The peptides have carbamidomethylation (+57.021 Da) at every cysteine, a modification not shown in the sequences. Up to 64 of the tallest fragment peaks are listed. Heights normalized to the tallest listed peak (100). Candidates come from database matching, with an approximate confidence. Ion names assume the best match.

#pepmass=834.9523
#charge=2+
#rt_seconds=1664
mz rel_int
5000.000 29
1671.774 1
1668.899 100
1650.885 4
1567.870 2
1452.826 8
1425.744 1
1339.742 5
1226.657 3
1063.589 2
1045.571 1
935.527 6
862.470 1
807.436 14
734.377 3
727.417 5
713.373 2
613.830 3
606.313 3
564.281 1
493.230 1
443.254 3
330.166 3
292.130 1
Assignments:
b3	330.166
b4	443.254
internal-PLESH	564.281
b5	606.313
y10++	613.830
b12++	713.373
b6	734.377
y7	807.436
b7	862.470
y8	935.527
y9-H2O	1045.571
y9	1063.589
y10	1226.657
y11	1339.742
b12	1425.744
y12	1452.826
y13	1567.870
prec	1668.899
Rank 1: TDILYQKPLESHPK
Posterior probability: 0.99
Modified residues: none; Monoisotopic mass: 1667.8883 Da; Error: +1.1 ppm; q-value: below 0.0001; Precursor neutral mass: 1667.890 Da; Residues the ladder does not order: P8-H12, P13-K14

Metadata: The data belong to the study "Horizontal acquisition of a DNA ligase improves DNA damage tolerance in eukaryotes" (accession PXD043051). Origin (species): Adineta vaga. The sample: material: whole animal soluble protein extract. For digestion, trypsin was used. The instrument in this experiment was timsTOF Pro.